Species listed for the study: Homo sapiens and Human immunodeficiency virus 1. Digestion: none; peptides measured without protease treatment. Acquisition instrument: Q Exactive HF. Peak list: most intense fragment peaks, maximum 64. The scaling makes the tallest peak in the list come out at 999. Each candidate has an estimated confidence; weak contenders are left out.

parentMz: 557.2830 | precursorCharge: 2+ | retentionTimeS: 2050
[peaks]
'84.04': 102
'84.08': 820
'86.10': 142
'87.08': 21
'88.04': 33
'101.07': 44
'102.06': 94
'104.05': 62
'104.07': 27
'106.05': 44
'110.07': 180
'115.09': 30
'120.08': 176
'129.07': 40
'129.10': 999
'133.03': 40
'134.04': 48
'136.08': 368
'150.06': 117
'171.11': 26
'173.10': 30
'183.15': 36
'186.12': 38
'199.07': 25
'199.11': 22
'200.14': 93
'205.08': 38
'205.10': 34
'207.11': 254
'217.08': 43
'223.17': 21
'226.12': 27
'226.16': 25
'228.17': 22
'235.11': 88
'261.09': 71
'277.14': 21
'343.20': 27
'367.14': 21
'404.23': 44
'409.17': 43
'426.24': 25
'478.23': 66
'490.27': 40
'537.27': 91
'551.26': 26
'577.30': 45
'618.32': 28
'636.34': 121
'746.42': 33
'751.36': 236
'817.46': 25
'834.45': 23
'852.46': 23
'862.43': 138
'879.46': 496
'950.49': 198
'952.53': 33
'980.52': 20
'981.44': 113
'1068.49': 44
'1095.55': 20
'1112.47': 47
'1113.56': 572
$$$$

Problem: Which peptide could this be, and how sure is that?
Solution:
  YAKDVKFGAD (firm)

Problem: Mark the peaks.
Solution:
134.04  y1
205.08  y2
409.17  y4
537.27  y5
636.34  y6
751.36  y7
879.46  y8
950.49  y9
235.11  b2
478.23  b4
577.30  b5
852.46  b7
980.52  b9
618.32  y6-H2O
862.43  y8-NH3
834.45  b7-H2O
207.11  a2
952.53  a9
1113.56  precursor
343.20  int(KDV)
404.23  int(KFGA)
490.27  int(DVKF)
84.08  imm. K-NH3
88.04  imm. D
120.08  imm. F
136.08  imm. Y